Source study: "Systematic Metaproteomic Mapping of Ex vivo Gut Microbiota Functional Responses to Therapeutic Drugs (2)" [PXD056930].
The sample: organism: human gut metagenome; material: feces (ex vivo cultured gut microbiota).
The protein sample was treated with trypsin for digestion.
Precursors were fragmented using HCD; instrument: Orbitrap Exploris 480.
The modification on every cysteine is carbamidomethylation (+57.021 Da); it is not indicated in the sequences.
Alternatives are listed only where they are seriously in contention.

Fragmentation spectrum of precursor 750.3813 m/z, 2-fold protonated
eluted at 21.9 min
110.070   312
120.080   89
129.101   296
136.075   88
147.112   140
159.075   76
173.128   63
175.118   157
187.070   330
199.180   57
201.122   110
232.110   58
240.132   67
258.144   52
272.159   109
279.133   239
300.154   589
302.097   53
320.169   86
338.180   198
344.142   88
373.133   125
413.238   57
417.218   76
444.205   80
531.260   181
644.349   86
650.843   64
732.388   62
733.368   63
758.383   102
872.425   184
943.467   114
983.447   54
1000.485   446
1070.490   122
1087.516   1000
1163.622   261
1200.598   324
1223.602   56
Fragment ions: 159.075 (a2), 173.128 (int(IS-CO)), 175.118 (y1), 187.070 (b2), 201.122 (int(IS)), 240.132 (int(ISG-H2O)), 258.144 (int(ISG)), 272.159 (a3), 300.154 (b3), 413.238 (b4), 417.218 (y3), 531.260 (y4), 644.349 (y5), 758.383 (y6), 872.425 (y7), 943.467 (y8), 1000.485 (y9), 1070.490 (y10-NH3), 1087.516 (y10), 1200.598 (y11)
First choice: DAIISGANNINNQR
Match probability: 99%
Share of listed intensity explained: 63%; Backbone bonds with an ion: 11 of 13; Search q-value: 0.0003; Precursor neutral mass: 1498.748 Da